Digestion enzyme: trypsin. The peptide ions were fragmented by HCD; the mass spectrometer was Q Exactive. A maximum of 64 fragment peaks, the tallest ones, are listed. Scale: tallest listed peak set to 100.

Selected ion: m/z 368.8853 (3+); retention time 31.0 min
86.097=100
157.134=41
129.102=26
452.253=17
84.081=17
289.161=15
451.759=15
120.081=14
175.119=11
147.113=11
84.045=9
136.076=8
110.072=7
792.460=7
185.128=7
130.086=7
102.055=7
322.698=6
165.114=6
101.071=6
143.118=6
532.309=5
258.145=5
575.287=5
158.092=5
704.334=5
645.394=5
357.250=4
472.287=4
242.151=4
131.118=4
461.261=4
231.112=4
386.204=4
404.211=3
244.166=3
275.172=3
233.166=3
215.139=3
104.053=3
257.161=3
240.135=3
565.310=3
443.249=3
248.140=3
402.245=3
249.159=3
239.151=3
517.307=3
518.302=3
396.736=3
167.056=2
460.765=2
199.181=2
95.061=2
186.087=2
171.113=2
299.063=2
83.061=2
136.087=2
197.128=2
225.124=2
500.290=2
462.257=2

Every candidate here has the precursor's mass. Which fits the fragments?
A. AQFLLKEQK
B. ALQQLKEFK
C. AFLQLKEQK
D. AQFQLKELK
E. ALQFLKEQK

Candidate E.

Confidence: 99%
Fragment assignments: 84.045 [imm E-H2O]; 84.081 [imm K-NH3]; 86.097 [imm L/I]; 101.071 [imm Q]; 102.055 [imm E]; 120.081 [imm F]; 129.102 [y1-H2O]; 130.086 [y1-NH3]; 147.113 [y1]; 157.134 [a2]; 185.128 [b2]; 242.151 [internal LQ]; 257.161 [y2-H2O]; 258.145 [y2-NH3]; 275.172 [y2]; 386.204 [y3-H2O]; 396.736 [y6^2]; 404.211 [y3]; 451.759 [y7-H2O^2]; 452.253 [y7-NH3^2]; 460.765 [y7^2]; 517.307 [y8^2]; 518.302 [internal FLKE]; 532.309 [y4]; 645.394 [y5]; 792.460 [y6]